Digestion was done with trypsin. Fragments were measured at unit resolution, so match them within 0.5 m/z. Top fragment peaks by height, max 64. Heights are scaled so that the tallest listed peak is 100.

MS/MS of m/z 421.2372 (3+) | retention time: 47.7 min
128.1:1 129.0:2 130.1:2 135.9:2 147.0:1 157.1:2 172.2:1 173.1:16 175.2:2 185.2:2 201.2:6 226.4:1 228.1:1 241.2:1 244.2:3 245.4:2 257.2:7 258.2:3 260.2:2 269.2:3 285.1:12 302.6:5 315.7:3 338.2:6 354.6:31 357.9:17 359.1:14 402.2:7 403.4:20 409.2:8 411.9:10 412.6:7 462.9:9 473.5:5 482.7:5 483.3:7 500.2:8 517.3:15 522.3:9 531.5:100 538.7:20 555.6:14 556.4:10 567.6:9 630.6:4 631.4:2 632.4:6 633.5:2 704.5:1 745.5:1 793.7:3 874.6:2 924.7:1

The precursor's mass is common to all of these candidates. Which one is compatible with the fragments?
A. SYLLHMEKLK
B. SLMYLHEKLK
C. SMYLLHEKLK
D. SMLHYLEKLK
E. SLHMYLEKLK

Option E, SLHMYLEKLK. The b and y ion matches total 5 for A, 7 for B, 6 for C, 10 for D and 14 for E.

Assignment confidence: 99%
Labelled peaks: 260.2 is y2 +LK | 517.3 is y4 +EK | 630.6 is y5 +L | 315.7 is y5++ | 793.7 is y6 +Y | 924.7 is y7 +M | 462.9 is y7++ | 531.5 is y8++ +H | 354.6 is y8+++ | 201.2 is b2 +SL | 338.2 is b3 +H | 632.4 is b5 +MY | 522.3 is y8-H2O++ | 173.1 is a2 | 631.4 is y5 iso1 | 633.5 is b5 iso1